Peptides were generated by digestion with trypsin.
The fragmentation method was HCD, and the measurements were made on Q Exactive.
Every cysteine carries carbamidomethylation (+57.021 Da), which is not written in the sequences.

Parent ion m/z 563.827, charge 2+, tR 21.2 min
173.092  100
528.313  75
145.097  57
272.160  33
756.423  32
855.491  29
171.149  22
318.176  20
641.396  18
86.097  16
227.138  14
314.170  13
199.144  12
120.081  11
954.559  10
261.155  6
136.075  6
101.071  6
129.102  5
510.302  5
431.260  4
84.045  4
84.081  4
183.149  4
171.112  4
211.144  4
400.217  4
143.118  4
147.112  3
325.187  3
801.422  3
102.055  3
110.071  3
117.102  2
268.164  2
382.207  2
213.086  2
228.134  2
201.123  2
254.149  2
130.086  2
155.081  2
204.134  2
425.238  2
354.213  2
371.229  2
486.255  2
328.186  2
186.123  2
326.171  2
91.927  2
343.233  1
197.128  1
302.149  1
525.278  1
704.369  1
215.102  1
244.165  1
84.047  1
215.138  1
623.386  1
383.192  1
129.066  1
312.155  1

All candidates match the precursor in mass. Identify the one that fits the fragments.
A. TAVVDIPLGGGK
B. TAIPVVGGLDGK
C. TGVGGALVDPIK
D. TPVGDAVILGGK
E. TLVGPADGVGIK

Candidate A. Count of matched b and y ions: 14 for A, 4 for B, 1 for C, 3 for D and 4 for E.

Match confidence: 99%
Assignments: y1 147.11, y2 204.13, y3 261.16, y4 318.18, y5 431.26, y6 528.31, y7 641.40, y8 756.42, y9 855.49, y10 954.56, b2 173.09, b3 272.16, b4 371.23, b5 486.26, y1-H2O 129.10, y1-NH3 130.09, y2-H2O 186.12, b2-H2O 155.08, b3-H2O 254.15, a2 145.10, a3 244.17, a4 343.23, int AV-CO 143.12, int AV 171.11, int VV-CO 171.15, int IP-CO 183.15, int VV 199.14, int IP 211.14, int VD 215.10, int LGG 228.13, int PLG 268.16, int VVD 314.17, int PLGG 325.19, int DIP 326.17, int VDI 328.19, int PLGGG 382.21, int VDIP 425.24, immonium K-NH3 84.08, immonium L/I 86.10